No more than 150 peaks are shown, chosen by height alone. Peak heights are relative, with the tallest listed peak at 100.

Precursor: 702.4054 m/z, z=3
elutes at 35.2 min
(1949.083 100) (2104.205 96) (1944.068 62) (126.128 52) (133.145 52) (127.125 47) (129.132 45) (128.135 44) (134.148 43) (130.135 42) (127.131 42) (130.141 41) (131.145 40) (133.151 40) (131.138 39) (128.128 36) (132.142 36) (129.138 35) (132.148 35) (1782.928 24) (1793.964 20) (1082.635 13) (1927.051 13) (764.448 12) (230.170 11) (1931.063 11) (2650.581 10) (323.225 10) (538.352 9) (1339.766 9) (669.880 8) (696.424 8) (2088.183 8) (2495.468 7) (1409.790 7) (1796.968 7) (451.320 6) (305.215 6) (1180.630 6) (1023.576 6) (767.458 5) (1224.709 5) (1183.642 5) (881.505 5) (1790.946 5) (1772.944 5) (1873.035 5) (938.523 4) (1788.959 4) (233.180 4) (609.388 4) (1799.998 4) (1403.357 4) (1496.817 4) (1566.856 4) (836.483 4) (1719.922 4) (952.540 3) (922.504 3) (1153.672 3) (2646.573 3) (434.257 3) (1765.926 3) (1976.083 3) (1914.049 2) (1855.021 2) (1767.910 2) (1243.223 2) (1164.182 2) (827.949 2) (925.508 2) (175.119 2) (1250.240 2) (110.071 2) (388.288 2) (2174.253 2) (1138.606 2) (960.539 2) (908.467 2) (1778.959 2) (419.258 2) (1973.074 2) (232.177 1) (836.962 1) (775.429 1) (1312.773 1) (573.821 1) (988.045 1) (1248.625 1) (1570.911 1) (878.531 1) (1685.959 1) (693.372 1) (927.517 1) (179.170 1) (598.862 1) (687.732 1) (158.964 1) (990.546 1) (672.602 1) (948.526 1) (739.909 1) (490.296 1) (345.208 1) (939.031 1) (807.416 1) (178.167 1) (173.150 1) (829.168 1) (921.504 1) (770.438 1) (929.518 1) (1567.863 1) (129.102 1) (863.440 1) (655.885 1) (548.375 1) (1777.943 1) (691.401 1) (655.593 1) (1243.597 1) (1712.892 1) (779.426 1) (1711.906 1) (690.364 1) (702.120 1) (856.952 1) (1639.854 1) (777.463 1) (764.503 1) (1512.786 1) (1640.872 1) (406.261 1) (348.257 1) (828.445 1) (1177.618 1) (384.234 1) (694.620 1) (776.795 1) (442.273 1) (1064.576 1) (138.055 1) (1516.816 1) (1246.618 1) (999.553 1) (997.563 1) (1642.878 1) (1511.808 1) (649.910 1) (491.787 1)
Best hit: (tmtpro)-ETK(tmtpro)N(deam)AANASASK(tmtpro) - 0.99
Mods: a TMTpro tag on the N-terminus, a TMTpro tag on K3, deamidation on N4 and a TMTpro tag on K12
Elemental formula: C71[13C]21H156N18[15N]6O30
Theoretical neutral mass: 2104.1946 Da
Precursor error: -0.1 ppm
Share of listed intensity explained: 59%
Bond coverage: 11 of 11
Protein: Microtubule-associated protein 1B (Map1b, P15205)
Organism: Rattus norvegicus
Observed mass: 2104.194 Da
Annotated peaks:
126.128  tag reporter
133.145  tag reporter
127.125  tag reporter
129.132  tag reporter
128.135  tag reporter
134.148  tag reporter
130.135  tag reporter
127.131  tag reporter
130.141  tag reporter
131.145  tag reporter
133.151  tag reporter
131.138  tag reporter
128.128  tag reporter
132.142  tag reporter
129.138  tag reporter
132.148  tag reporter
1082.635  b(4)
538.352  y(2)
669.880  b(7)^2
696.424  y(4)
1409.790  b(8)
451.320  y(1)
305.215  intact tag
1023.576  y(8)
767.458  y(5)
1224.709  b(6)
881.505  y(6)
609.388  y(3)
1496.817  b(9)
836.483  y(11)^2
952.540  y(7)
1153.672  b(5)
434.257  b(1)
827.949  b(11)^2
1138.606  y(9)
775.429  b(10)-H2O^2
1570.911  y(10)
739.909  b(9)-H2O^2
406.261  a(1)
828.445  b(11)^2 13C
384.234  y(5)^2

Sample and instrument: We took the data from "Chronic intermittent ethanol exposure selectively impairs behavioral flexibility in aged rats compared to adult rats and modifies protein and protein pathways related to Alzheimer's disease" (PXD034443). Derived from Rattus norvegicus. Recorded for this sample: material: hippocampus; time: young adult (8 weeks old at start); tmt mix: ethanol gavage and water gavage rats; fraction: 2. Proteins were proteolysed with trypsin. Analysis was carried out on Q Exactive HF.